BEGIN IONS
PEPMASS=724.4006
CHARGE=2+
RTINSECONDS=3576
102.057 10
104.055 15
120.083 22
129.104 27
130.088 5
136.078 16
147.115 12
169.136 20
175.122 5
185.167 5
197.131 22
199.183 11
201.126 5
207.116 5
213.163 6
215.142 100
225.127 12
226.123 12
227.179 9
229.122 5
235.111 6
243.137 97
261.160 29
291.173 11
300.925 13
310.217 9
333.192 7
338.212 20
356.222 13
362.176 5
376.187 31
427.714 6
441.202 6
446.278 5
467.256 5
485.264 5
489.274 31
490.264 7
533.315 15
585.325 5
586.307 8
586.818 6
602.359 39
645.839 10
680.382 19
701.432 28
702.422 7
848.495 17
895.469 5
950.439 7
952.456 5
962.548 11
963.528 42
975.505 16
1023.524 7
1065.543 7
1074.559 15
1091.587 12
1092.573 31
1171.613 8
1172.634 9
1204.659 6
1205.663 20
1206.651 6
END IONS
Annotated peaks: 147.115 -> y1 +K | 261.160 -> y2 +N | 376.187 -> y3 +D | 489.274 -> y4 +L | 602.359 -> y5 +L | 701.432 -> y6 +V | 848.495 -> y7 +F | 963.528 -> y8 +N[Deamidated] | 1092.573 -> y9 +E | 1205.663 -> y10 +L | 243.137 -> b2 +EL | 356.222 -> b3 +L | 485.264 -> b4 +E | 129.104 -> y1-H2O | 130.088 -> y1-NH3 | 1074.559 -> y9-H2O | 225.127 -> b2-H2O | 338.212 -> b3-H2O | 467.256 -> b4-H2O | 102.057 -> a1 | 215.142 -> a2 | 185.167 -> internal VL-CO | 199.183 -> internal LL-CO | 201.126 -> internal LD-CO | 213.163 -> internal VL | 227.179 -> internal LL | 229.122 -> internal LD | 362.176 -> internal N[Deamidated]FV | 120.083 -> imm. F
Ranking:
1. ELLEN[Deamidated]FVLLDNK - 0.98
Formula: C66H106N14O22
Precursor error: +18.0 ppm
Organism: Carnobacterium divergens
Precursor neutral mass: 1446.787 Da
Residues whose order the peaks leave open: E1-L2

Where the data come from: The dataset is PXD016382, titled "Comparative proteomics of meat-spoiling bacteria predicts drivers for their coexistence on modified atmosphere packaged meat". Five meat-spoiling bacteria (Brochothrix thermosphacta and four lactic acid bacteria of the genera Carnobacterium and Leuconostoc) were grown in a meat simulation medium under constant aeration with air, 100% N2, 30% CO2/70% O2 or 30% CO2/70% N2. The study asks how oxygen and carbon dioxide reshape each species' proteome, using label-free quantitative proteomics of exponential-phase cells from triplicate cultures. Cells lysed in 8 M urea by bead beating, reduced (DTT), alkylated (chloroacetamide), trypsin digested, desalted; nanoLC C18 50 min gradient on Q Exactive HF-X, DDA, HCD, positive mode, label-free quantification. The sample: material: bacterial cells; medium: meat simulation medium; time: exponential growth phase. The protease used was trypsin. The instrument was Q Exactive HF-X, and the fragmentation method was HCD.